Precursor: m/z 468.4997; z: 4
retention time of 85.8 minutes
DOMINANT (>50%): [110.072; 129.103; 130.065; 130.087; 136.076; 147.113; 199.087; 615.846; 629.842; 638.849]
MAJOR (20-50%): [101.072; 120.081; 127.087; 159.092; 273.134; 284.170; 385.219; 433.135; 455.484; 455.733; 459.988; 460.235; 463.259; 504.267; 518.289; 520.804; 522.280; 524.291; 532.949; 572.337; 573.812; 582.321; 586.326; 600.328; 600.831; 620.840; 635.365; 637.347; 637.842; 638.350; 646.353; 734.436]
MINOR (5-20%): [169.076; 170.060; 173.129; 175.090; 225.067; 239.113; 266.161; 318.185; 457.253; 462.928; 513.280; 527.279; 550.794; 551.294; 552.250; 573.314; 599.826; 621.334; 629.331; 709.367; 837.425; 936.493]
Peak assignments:
147.113: y1+
284.170: y2+
385.219: y3+
522.280: y4+
635.365: y5+
318.185: y5++
734.436: y6+
513.280: y8++
524.291: y12+++
129.103: y1-H2O+
130.087: y1-NH3+
266.161: y2-H2O+
504.267: y4-H2O+
273.134: a2+
101.072: imm(Q)
110.072: imm(H)
120.081: imm(F)
136.076: imm(Y)
159.092: imm(W)
Top candidate: NWLREFYQVLHTHK
Reliability: near certain
PTMs: none
Elemental formula: C88H127N25O21
Theoretical neutral mass: 1869.9638 Da
Precursor mass error: +3.1 ppm
Bond coverage: 8 of 13
From protein: Inositol polyphosphate-5-phosphatase A (Inpp5a, Q7TNC9)
Organism: Mus musculus
Observed mass: 1869.970 Da

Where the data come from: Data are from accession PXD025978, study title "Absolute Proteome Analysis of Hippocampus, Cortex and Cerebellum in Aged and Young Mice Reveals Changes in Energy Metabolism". Species: Mus musculus. The sample: strain: C57BL/10J; extract: SDS lysate, MED FASP LysC and trypsin digest. Enzyme used for proteolysis: trypsin. For these measurements the instrument was Q Exactive HF and fragmentation was done by HCD.